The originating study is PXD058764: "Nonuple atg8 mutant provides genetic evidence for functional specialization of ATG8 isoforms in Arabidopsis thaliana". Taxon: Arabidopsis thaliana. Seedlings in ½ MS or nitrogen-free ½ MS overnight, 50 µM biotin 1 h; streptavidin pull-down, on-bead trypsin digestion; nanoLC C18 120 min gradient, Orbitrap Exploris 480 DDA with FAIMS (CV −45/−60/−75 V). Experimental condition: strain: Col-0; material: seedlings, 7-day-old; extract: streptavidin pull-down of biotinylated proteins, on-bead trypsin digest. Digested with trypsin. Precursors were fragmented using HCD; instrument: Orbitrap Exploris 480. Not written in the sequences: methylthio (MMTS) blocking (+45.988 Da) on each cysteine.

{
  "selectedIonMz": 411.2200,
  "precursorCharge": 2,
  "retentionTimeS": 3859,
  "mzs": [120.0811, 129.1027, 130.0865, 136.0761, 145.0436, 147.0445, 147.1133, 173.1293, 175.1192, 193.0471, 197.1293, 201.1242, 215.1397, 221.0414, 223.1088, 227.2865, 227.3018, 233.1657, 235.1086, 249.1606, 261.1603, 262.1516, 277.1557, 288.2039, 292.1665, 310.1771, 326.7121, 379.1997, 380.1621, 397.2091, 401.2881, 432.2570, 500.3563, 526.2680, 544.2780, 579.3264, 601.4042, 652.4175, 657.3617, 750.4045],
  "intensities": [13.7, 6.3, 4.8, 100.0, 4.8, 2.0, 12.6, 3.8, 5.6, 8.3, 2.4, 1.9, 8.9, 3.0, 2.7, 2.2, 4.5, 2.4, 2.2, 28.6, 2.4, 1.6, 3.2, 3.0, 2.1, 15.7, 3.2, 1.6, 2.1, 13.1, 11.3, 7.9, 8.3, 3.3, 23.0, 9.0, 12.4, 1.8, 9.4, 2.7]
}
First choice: ACTVLLR, 90%
Modifications: only the fixed ones; Formula: C34H64N10O9S2; Theoretical neutral mass: 820.4299 Da; Error: -5.4 ppm; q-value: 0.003
Peak assignments: 175.12 (y1 +R); 288.20 (y2 +L); 401.29 (y3 +L); 500.36 (y4 +V); 601.40 (y5 +T); 750.40 (y6 +C); 221.04 (b2 +AC); 193.05 (a2)